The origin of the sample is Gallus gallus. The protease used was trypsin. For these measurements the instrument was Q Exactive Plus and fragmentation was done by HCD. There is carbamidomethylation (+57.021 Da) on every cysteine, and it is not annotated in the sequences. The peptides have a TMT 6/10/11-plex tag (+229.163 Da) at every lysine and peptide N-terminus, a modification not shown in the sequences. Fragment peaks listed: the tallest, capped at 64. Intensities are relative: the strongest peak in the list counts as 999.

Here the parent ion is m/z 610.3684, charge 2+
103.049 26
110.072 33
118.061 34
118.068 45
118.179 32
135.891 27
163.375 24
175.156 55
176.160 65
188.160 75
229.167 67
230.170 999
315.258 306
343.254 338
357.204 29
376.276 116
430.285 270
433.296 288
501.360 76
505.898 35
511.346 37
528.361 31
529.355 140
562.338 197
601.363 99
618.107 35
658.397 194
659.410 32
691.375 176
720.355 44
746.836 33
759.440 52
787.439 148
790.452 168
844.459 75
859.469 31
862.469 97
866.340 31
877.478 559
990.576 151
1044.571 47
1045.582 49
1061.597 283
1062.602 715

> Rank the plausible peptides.
ISVEEGK
Posterior probability: 99%

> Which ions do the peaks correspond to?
[(230.170, "intact tag"), (315.258, "a1"), (343.254, "b1"), (376.276, "y1"), (430.285, "b2"), (433.296, "y2"), (501.360, "a3"), (511.346, "b3-H2O"), (529.355, "b3"), (562.338, "y3"), (601.363, "p-H2O++"), (658.397, "b4"), (691.375, "y4"), (759.440, "a5"), (787.439, "b5"), (790.452, "y5"), (844.459, "b6"), (859.469, "y6-H2O"), (877.478, "y6")]

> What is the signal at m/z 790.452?
The peak at m/z 790.452 is y5: the last 5 residues (VEEGK), charge 1+.